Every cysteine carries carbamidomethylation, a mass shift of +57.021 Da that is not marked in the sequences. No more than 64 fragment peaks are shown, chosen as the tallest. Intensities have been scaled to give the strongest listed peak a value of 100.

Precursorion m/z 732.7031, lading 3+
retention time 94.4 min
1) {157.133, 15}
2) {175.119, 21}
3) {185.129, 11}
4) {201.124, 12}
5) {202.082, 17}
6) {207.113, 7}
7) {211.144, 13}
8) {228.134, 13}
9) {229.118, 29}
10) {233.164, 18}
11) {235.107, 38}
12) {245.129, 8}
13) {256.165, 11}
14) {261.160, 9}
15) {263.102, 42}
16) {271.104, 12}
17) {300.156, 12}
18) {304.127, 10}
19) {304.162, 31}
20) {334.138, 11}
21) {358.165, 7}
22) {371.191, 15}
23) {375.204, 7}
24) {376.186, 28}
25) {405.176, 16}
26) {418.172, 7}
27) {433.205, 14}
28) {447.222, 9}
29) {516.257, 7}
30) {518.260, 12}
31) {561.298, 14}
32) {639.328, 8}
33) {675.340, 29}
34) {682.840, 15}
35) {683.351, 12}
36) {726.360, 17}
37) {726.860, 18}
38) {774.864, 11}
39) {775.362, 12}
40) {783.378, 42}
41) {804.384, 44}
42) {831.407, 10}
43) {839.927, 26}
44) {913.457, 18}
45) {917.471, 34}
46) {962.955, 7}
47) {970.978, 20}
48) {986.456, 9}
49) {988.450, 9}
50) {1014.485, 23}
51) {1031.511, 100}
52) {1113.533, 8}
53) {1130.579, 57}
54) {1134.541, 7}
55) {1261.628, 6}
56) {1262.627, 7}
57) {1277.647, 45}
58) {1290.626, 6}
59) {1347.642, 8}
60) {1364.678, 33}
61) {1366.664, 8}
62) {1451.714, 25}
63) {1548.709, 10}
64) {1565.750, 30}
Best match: AAIDFLNSSFVNLENKEER
Confidence: 99%
Other candidates: n/a
Modified residues: none; Chemical formula: C96H150N26O33; Calculated monoisotopic mass: 2195.0859 Da; Share of listed intensity explained: 87%; Protein's organism: Streptococcus mutans
Fragment annotation:
- int(AI-28), 157.133
- y1, 175.119
- int(AI), 185.129
- int(ID-28), 201.124
- int(NS), 202.082
- int(SF-28), 207.113
- int(LN), 228.134
- int(ID), 229.118
- int(FL-28), 233.164
- int(SF), 235.107
- b3, 256.165
- int(FL), 261.160
- int(DF), 263.102
- int(AID), 300.156
- y2, 304.162
- b4, 371.191
- int(FLN), 375.204
- int(IDF), 376.186
- y3, 433.205
- int(AIDF), 447.222
- y8^2, 516.257
- b5, 518.260
- y4, 561.298
- y10^2, 639.328
- y5, 675.340
- y11^2, 682.840
- y12^2, 726.360
- y12^2 iso1, 726.860
- y13-17^2, 774.864
- y13-17^2 iso1, 775.362
- y13^2, 783.378
- y6, 804.384
- y14-17^2, 831.407
- y14^2, 839.927
- y15^2, 913.457
- y7, 917.471
- y16^2, 970.978
- y8-17, 1014.485
- y8, 1031.511
- y9, 1130.579
- b12-18, 1261.628
- b12-18 iso1, 1262.627
- y10, 1277.647
- y11-17, 1347.642
- y11, 1364.678
- y12, 1451.714
- y13, 1565.750

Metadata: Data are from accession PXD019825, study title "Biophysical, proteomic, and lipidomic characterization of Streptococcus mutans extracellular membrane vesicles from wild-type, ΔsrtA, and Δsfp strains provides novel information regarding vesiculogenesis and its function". The sample was sourced from Streptococcus mutans serotype C. Sample details: material: cytoplasmic membrane; medium: Terleckyj defined medium; genotype: srtA deletion. Digestion enzyme: trypsin. Mass spectrometer used: Q Exactive HF.